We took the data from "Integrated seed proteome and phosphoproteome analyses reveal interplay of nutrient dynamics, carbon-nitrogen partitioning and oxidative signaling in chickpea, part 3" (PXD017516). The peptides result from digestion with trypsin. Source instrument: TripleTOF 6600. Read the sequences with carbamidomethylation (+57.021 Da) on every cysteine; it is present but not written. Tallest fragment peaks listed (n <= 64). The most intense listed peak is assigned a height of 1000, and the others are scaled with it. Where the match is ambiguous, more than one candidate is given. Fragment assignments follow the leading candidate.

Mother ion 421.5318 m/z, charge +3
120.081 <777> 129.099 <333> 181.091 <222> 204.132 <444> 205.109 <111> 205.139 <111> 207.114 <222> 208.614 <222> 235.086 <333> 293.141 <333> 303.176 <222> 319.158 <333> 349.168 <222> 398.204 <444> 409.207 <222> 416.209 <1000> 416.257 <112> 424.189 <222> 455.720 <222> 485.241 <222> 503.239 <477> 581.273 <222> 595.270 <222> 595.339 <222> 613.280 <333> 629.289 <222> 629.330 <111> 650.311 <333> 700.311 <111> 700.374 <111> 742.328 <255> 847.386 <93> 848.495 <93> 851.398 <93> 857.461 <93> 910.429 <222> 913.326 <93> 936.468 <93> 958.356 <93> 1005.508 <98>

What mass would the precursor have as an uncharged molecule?
1261.574 Da; that is (m/z − 1.00728) times 3.

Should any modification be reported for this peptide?
No reportable modification.

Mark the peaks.
120.081 Imm-F
204.132 y2
208.614 y4 2+
319.158 y3
398.204 y4-H2O
416.209 y4
424.189 b7 2+
455.720 y8 2+
485.241 y5-H2O
503.239 y5
581.273 y10 2+
595.270 b5-H2O
613.280 b5
650.311 y6
742.328 b6-H2O
847.386 b7
910.429 y8

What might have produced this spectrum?
TNHPYFSPDGK - 0.99